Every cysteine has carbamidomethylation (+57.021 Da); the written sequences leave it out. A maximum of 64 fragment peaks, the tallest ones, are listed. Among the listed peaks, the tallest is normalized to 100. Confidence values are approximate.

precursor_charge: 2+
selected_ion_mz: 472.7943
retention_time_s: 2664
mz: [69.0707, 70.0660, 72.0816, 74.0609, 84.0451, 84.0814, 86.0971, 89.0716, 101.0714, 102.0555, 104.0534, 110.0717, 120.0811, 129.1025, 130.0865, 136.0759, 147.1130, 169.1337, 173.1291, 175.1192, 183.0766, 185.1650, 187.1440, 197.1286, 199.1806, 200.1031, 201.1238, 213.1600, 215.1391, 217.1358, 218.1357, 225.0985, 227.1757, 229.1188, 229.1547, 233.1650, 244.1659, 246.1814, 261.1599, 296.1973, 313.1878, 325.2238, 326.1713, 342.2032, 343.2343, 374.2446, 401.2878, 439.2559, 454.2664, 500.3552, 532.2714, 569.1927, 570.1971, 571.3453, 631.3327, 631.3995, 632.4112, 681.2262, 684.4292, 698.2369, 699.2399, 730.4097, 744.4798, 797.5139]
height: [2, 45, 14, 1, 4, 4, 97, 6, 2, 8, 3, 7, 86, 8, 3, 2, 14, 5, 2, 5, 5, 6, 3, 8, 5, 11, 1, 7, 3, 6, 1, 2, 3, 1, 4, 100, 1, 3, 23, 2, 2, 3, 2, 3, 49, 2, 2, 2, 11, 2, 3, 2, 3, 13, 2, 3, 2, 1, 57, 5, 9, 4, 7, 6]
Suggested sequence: FILVEPVK
Posterior probability: 99%
PTMs: none
Calculated monoisotopic mass: 943.5743 Da
Bonds covered: 6 of 7
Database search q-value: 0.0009
Source protein: PTS trehalose transporter subunit IIBC (treB, A0A6L9JWQ5)
Protein positions: 35-42
Organism: Photorhabdus laumondii
Precursor neutral mass: 943.574 Da
Stretches of unproven order: V4-E5
Interpreted peaks: imm(P) at 70.0660 | imm(V) at 72.0816 | imm(E-H2O) at 84.0451 | imm(K-NH3) at 84.0814 | imm(L/I) at 86.0971 | imm(E) at 102.0555 | imm(F) at 120.0811 | y1-H2O at 129.1025 | y1-NH3 at 130.0865 | y1 at 147.1130 | int PV-CO at 169.1337 | int LV-CO at 185.1650 | int PV at 197.1286 | int IL-CO at 199.1806 | int VE-CO at 201.1238 | int LV at 213.1600 | int IL at 227.1757 | int VE at 229.1188 | y2-NH3 at 229.1547 | a2 at 233.1650 | y2 at 246.1814 | b2 at 261.1599 | y3-H2O at 325.2238 | int VEP at 326.1713 | int LVE at 342.2032 | y3 at 343.2343 | b3 at 374.2446 | int LVEP at 439.2559 | y4-H2O at 454.2664 | y5 at 571.3453 | y6 at 684.4292 | y7 at 797.5139
Probably mixed in: AQLMVIIR, 2+, precursor 472.29. Ions: y1 at 175.1192 | b2 at 200.1031 | b3 at 313.1878 | y3 at 401.2878 | y4 at 500.3552 | y5 at 631.3995 | y6 at 744.4798

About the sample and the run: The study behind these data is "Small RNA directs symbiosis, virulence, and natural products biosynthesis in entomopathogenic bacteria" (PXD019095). The biological material was derived from Photorhabdus laumondii. Digestion: trypsin. Mass spectrometer used: Q Exactive.